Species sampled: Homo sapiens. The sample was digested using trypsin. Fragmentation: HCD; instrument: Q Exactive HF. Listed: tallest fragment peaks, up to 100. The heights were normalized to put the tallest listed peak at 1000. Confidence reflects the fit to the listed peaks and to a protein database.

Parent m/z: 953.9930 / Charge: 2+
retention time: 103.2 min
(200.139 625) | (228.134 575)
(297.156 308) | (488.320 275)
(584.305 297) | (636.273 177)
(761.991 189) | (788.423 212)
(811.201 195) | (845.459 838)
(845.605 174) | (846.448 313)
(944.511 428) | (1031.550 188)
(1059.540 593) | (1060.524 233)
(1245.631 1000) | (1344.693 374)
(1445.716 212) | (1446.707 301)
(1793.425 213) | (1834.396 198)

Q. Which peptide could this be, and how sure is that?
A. NISFTVWDVGGQDK[+72.0211]IR [high, 90%]

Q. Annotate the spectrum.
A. 200.139 = a2 | 228.134 = b2 | 297.156 = b3-H2O | 488.320 = y3 | 788.423 = y6 | 845.459 = y7 | 944.511 = y8 | 1059.540 = y9 | 1245.631 = y10 | 1344.693 = y11 | 1445.716 = y12 | 1446.707 = y12 iso1

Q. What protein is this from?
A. ADP-ribosylation factor 1 (ARF1, P84077), residues 60 to 75 (other genes whose proteins hold it: 1).

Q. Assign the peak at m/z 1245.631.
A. The peak at m/z 1245.631 belongs to y10, i.e. the last 10 residues (WDVGGQDKIR), charge 1+.

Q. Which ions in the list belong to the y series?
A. y3, y6, y7, y8, y9, y10, y11 and y12.

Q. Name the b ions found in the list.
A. b2.